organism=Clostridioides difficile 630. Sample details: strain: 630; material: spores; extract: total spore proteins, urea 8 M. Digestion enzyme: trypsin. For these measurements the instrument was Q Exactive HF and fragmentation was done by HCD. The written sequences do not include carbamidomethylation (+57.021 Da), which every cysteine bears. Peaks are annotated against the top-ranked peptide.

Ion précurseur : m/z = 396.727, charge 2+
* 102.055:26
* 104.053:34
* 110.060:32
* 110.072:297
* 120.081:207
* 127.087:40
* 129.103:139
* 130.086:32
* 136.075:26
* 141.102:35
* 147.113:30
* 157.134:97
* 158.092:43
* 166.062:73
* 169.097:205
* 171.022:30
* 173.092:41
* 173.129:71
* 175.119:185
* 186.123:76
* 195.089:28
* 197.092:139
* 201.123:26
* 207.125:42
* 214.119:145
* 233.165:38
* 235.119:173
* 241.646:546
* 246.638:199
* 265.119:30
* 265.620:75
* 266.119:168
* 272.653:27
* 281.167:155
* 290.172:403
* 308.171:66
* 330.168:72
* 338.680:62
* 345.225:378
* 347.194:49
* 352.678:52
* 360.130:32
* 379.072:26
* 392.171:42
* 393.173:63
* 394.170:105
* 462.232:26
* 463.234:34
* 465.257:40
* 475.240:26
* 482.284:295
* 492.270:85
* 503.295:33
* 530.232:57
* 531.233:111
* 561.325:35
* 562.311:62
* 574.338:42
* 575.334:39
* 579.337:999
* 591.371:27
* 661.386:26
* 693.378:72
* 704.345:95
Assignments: 579.337 (y5); 241.646 (y4^2+); 290.172 (y5^2+); 345.225 (y3); 110.072 (H immonium); 482.284 (y4); 175.119 (y1); 235.119 (internal PH); 214.119 (b2); 197.092 (b2-17); 186.123 (a2); 693.378 (y6); 308.171 (internal HGL); 338.680 (y6-17^2+); 562.311 (y5-17); 347.194 (y6^2+); 158.092 (y1-17); 207.125 (internal PH-28); 465.257 (y4-17); 195.089 (internal HG)
Matches:
- VNPHGLR - 0.99
Chemical formula: C34H57N13O9; Calculated mass: 791.4402 Da; Bonds covered: 5 of 6; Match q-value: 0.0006; Protein: Small ribosomal subunit protein uS3 (rpsC, Q18CG5); Protein's organism: Clostridioides difficile; Residues whose order the peaks leave open: G5-L6